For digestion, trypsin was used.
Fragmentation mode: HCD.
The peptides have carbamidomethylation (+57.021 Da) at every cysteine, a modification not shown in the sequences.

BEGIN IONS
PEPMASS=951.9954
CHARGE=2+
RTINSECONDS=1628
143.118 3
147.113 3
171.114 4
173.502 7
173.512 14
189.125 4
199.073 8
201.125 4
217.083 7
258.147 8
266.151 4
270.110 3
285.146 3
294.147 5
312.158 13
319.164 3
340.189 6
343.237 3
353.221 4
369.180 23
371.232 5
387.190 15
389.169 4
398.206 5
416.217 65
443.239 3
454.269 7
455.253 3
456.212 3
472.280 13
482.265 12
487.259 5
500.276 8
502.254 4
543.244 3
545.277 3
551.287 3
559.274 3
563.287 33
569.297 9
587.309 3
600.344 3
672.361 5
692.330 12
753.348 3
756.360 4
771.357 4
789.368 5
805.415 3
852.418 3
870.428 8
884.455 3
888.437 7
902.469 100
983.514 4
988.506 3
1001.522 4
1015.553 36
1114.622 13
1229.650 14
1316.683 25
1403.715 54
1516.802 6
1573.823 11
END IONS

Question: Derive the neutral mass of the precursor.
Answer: M = (m/z − 1.00728) × 2 = 1901.976 Da.

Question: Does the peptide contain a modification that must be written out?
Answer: No modifications to list.

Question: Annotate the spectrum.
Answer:
  147.113 y1
  319.164 y3
  416.217 y4
  563.287 y5
  692.330 y6
  805.415 y7
  902.469 y8
  1015.553 y9
  1114.622 y10
  1229.650 y11
  1316.683 y12
  1403.715 y13
  1516.802 y14
  1573.823 y15
  217.083 b2
  387.190 b4
  500.276 b5
  587.309 b6
  789.368 b8
  888.437 b9
  1001.522 b10
  398.206 y4-H2O
  545.277 y5-H2O
  884.455 y8-H2O
  199.073 b2-H2O
  312.158 b3-H2O
  369.180 b4-H2O
  482.265 b5-H2O
  569.297 b6-H2O
  771.357 b8-H2O
  870.428 b9-H2O
  983.514 b10-H2O
  472.280 a5
  143.118 internal-LG-CO
  171.114 internal-LG
  201.125 internal-SL
  258.147 internal-SLG
  270.110 internal-PGD
  340.189 internal-PLE
  371.232 internal-SLGL
  389.169 internal-SSDV
  487.259 internal-PLEF

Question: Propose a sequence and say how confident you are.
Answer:
#1 ESLGLSSDVLPLEFPGDK | confident

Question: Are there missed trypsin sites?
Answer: None present.

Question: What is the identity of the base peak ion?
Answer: For m/z 902.469, the assignment is y8: the last 8 residues (PLEFPGDK), charge 1+.

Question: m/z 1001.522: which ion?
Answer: m/z 1001.522 = b10; the first 10 residues (ESLGLSSDVL), charge 1+.

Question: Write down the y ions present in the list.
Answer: y1, y3, y4, y5, y6, y7, y8, y9, y10, y11, y12, y13, y14 and y15.